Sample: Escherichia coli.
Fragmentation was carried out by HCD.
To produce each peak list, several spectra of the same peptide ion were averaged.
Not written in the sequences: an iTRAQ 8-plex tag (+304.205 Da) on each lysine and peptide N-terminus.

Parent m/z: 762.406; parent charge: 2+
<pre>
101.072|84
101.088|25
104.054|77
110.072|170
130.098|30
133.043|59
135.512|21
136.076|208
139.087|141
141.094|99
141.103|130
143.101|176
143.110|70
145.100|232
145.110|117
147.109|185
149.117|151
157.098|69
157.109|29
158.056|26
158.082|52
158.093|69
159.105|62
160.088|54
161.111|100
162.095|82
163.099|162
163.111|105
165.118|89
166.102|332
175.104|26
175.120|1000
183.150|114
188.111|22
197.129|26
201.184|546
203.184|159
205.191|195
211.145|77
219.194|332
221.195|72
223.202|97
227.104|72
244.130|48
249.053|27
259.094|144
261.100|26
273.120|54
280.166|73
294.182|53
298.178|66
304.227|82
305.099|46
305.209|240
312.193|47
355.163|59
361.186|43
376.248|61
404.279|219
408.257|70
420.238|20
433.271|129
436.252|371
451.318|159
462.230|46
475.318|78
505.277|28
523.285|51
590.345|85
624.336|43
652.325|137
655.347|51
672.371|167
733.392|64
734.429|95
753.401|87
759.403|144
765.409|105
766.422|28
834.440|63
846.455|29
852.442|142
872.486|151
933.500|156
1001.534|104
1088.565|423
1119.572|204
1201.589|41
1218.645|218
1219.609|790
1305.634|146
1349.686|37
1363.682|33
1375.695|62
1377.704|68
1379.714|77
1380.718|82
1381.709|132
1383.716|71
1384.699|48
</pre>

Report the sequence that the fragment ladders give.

Since the precursor at m/z 762.406 has charge 2+, its neutral mass is 1522.797 Da.

The y ladder begins at 19.018 (water plus a proton) and is read from the C-terminus:
y1 175.120: +156.102 = R
y? 361.186: +186.066 = a mass that would fit W, or A + D, or E + G
y? 462.230: +101.044 = T
y? 672.371: +210.141 = a mass that would fit L/I + P
y? 759.403: +87.032 = S
y? 872.486: +113.083 = L/I
y? 1001.534: +129.048 = E
y? 1088.565: +87.031 = S
The last y ion falls 435.24 short of MH+, which corresponds to M with the terminal +304.21

b ions read from the N-terminal end; the starting point is a proton (1.007):
b1 436.252: +435.245 = M with the terminal +304.21
b2 523.285: +87.033 = S
b3 652.325: +129.040 = E
b4 765.409: +113.084 = L/I
b5 852.442: +87.033 = S
b? 1349.686: +497.244 = an unresolved gap
Delta (MH+ - H2O - last b): 156.11 = R

From these steps alone: MSELS<gap 210.141>T<gap 186.066>R. I and L are not distinguished.

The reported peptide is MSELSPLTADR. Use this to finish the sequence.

PL weighs 210.137, for the gap of 210.141.
AD weighs 186.064, for the gap of 186.066.
Its calculated mass is 1522.797 Da, and the precursor gives 1522.797.

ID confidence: firm
Fragment matches: {"175.120": "y1", "361.186": "y3", "462.230": "y4", "672.371": "y6", "759.403": "y7", "872.486": "y8", "1001.534": "y9", "1088.565": "y10", "436.252": "b1", "523.285": "b2", "652.325": "b3", "765.409": "b4", "852.442": "b5", "1349.686": "b10", "157.109": "y1-18", "158.093": "y1-17", "273.120": "y2-17", "655.347": "y6-17", "505.277": "b2-18", "834.440": "b5-18", "408.257": "a1", "624.336": "a3", "753.401": "prec-18^2+", "280.166": "int LSP-18", "294.182": "int PLT-18", "298.178": "int LSP", "312.193": "int PLT", "104.054": "immonium M", "305.209": "intact tag", "766.422": "b4 isotope"}